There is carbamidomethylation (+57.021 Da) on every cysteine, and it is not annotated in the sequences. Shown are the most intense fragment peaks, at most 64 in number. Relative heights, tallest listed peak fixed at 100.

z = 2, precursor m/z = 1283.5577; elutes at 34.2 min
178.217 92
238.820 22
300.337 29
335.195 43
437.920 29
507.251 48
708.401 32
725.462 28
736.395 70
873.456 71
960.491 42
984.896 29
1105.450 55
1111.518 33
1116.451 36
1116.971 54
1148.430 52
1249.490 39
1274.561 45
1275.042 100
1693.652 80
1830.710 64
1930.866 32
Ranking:
1) LKDELHHSGWNTCSSCFGDSTK [0.90]
Modified residues: only the fixed ones; Molecular formula: C107H160N32O38S2; Calculated mass: 2565.1013 Da; Precursor error: -0.2 ppm; Bond coverage: 7 of 21; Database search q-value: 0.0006; Species: Homo sapiens; Precursor neutral mass: 2565.101 Da; Specificity: one end was not made by the enzyme; Stretches of unproven order: L1-D3, E4-H6, G9-N11, C13-D19, S20-K22
Peaks accounted for: 335.195 -> y(3)+; 708.401 -> a(6)+; 736.395 -> b(6)+; 873.456 -> b(7)+; 960.491 -> b(8)+; 1105.450 -> y(19)++; 1116.451 -> b(19)++; 1148.430 -> y(10)+; 1249.490 -> y(11)+; 1274.561 -> prec-H2O++; 1275.042 -> prec-NH3++; 1693.652 -> y(15)+; 1830.710 -> y(16)+

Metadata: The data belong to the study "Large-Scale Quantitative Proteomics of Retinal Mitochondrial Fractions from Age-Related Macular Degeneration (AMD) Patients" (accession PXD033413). The sample originates from Homo sapiens. Sample conditions: material: retinal pigment epithelium, organelle-enriched fraction; clinical group: early AMD (Minnesota Grading System stage 2). Digestion of the proteins employed trypsin. Instrument | Orbitrap Fusion Lumos.